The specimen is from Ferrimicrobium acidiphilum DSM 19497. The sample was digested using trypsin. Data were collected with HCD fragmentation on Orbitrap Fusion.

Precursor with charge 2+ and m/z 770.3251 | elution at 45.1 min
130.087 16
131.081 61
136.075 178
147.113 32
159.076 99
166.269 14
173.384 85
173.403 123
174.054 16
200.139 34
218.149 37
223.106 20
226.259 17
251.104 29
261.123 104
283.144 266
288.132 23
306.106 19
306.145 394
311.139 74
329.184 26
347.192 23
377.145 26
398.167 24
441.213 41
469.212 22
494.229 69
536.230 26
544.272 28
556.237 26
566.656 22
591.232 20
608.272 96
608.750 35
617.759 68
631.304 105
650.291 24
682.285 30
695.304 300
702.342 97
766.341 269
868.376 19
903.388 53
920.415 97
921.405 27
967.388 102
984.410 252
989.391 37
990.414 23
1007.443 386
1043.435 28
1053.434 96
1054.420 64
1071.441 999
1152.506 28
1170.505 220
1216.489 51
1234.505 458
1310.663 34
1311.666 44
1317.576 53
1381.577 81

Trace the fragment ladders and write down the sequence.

Precursor neutral mass is 1538.636 Da (m/z 770.3251, charge state 2+).

The y ladder begins at 19.018 (water plus a proton) and is read from the C-terminus:
y1 147.113: +128.095 = K
y2 218.149: +71.036 = A
y3 347.192: +129.043 = E
y4 494.229: +147.037 = M(+15.99)
y5 608.272: +114.043 = N
y6 695.304: +87.032 = S
y7 766.341: +71.037 = A
y 984.410: +218.069 = tentatively A + M(+15.99), or M + S, order unknown
y 1071.441: +87.031 = S
y 1234.505: +163.064 = Y
y 1381.577: +147.072 = F
From the end of the y ladder to the whole peptide (MH+): 158.07 = tentatively A + S, or G + T, order unknown

b ladder from the N-terminus, baseline proton = 1.007:
b2 159.076: +158.069 = tentatively A + S, or G + T, order unknown
b3 306.145: +147.069 = F
b4 469.212: +163.067 = Y
b5 556.237: +87.025 = S

Partial sequence: [gap 158.069]FYS[gap 218.069]ASNM[Oxidation]EAK.

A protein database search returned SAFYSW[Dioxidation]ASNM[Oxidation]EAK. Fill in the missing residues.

The gap of 158.069 is SA, calculated 158.069.
The gap of 218.069 is W[Dioxidation], calculated 218.069.
Whole peptide: calculated 1538.635 Da, measured 1538.636.

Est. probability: 0.90
Peaks accounted for: 147.11 (y1) | 218.15 (y2) | 347.19 (y3) | 494.23 (y4) | 608.27 (y5) | 695.30 (y6) | 766.34 (y7) | 984.41 (y8) | 1071.44 (y9) | 536.23 (y9^2) | 1234.51 (y10) | 617.76 (y10^2) | 1381.58 (y11) | 159.08 (b2) | 306.15 (b3) | 469.21 (b4) | 556.24 (b5) | 130.09 (y1-NH3) | 200.14 (y2-H2O) | 329.18 (y3-H2O) | 544.27 (y5-CH4SO) | 631.30 (y6-CH4SO) | 702.34 (y7-CH4SO) | 920.42 (y8-CH4SO) | 967.39 (y8-NH3) | 1007.44 (y9-CH4SO) | 1053.43 (y9-H2O) | 1054.42 (y9-NH3) | 1170.51 (y10-CH4SO) | 1216.49 (y10-H2O) | 608.75 (y10-H2O^2) | 1317.58 (y11-CH4SO) | 682.29 (y11-H2O^2) | 288.13 (b3-H2O) | 131.08 (a2) | 441.21 (a4) | 223.11 (YS-CO internal) | 251.10 (YS internal) | 283.14 (FY-CO internal) | 311.14 (FY internal) | 377.15 (SW[Dioxidation]A internal) | 136.08 (Imm-Y)